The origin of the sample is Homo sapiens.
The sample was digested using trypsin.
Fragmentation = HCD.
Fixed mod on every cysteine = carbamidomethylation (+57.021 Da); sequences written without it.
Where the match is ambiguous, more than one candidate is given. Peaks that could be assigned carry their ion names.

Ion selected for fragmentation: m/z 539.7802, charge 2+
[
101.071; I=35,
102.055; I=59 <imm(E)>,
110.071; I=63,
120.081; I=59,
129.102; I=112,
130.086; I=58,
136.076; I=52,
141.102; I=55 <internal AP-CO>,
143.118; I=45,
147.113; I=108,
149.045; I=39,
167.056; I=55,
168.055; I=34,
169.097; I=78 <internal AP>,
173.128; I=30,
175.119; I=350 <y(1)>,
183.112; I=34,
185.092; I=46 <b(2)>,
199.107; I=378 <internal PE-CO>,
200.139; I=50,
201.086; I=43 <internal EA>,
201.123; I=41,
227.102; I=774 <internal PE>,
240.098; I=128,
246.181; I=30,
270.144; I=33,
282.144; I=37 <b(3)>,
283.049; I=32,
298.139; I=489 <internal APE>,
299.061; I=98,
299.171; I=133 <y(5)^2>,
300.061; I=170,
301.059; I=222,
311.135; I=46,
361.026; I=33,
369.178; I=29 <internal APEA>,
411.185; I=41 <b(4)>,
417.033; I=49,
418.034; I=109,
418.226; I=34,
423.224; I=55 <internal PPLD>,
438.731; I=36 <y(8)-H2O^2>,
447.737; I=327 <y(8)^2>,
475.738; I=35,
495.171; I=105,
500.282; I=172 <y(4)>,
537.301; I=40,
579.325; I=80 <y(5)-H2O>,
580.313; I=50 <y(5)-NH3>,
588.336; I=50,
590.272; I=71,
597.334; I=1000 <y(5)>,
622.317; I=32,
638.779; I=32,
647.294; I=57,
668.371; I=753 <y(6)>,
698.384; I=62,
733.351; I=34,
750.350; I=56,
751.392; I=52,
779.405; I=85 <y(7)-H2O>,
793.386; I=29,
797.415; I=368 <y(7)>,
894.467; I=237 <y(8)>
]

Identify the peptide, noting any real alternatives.
* [Acetyl]-AAPEAPPLDR (0.99)

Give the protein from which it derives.
Small kinetochore-associated protein (KNSTRN, Q9Y448), residues 2 to 11.

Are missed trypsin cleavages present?
Missed sites: 0.